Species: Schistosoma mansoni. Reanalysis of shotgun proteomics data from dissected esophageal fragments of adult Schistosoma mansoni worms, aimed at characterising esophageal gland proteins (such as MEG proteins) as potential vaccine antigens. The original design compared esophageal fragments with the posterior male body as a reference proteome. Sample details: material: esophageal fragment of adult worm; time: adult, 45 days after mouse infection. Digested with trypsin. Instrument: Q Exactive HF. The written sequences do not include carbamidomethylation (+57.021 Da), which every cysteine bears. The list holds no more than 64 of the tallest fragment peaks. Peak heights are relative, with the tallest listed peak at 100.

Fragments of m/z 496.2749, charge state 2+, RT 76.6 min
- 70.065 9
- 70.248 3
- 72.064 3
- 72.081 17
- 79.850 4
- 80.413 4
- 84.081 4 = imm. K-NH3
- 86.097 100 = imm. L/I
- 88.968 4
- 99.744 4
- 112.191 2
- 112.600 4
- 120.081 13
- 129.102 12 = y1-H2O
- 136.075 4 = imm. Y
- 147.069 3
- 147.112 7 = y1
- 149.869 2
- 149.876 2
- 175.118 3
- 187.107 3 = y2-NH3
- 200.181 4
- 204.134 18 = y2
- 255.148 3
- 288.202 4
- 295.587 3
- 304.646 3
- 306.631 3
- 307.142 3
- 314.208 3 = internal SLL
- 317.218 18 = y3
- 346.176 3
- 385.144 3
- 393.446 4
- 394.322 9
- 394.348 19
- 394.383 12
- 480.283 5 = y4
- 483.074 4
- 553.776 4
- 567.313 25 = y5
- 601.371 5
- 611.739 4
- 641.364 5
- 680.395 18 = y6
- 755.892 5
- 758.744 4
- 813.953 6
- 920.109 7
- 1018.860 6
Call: [Gln->pyro-Glu]-QSLLSYLGK, 99%
Mods: cyclisation to pyroglutamate on the N-terminus
Formula: C46H74N10O14
Calculated monoisotopic mass: 990.5386 Da
From protein: Putative signal recognition particle 19 kD protein (G4VIQ2)
Taxon: Schistosoma mansoni
Precursor neutral mass: 990.535 Da